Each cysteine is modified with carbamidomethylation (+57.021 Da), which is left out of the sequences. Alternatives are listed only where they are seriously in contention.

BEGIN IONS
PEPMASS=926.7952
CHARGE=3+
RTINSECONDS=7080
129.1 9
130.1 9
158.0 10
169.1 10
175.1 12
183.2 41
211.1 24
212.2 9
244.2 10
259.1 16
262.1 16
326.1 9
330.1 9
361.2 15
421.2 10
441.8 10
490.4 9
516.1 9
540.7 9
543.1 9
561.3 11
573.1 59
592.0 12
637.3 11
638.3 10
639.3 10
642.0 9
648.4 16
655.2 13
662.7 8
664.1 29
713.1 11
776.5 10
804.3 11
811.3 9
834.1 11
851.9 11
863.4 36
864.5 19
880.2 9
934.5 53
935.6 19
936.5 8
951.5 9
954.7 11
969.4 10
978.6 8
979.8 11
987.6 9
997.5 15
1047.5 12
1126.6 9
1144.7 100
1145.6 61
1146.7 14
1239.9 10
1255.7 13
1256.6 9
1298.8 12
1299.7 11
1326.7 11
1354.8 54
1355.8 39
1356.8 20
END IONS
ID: RTYSFS(ph)SSVSGNAPLPLASQSSLVSR 0.40; else RTYSFSS(ph)SVSGNAPLPLASQSSLVSR 0.25; else RTYSFSSS(ph)VSGNAPLPLASQSSLVSR 0.15; else RTYS(ph)FSSSVSGNAPLPLASQSSLVSR 0.10
Protein match: Nucleoporin NUP145 (NUP145, P49687)
Taxon: Saccharomyces cerevisiae
Measured neutral mass: 2777.364 Da
Annotation under the best match:
129.1	a1
175.1	y1
211.1	b3^2+
262.1	y2
361.2	y3
421.2	b3
561.3	y5
573.1	y11^2+
592.0	b10^2+
637.3	b5-H2O
648.4	y6
655.2	b5
713.1	b13^2+ or y14^2+
776.5	y7
804.3	b6-H2O
811.3	b7-H3PO4
863.4	y8
864.5	y8 M+1
934.5	y9
997.5	b9-H3PO4
1047.5	y10
1126.6	y11-H2O
1144.7	y11
1145.6	y11 M+1
1354.8	y13
1355.8	y13 M+1

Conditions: The sample is from Saccharomyces cerevisiae. The proteins were cleaved with trypsin. The mass spectrometer used for acquisition was Orbitrap Fusion Lumos. Fragment masses are of low resolution, good to about 0.5 m/z.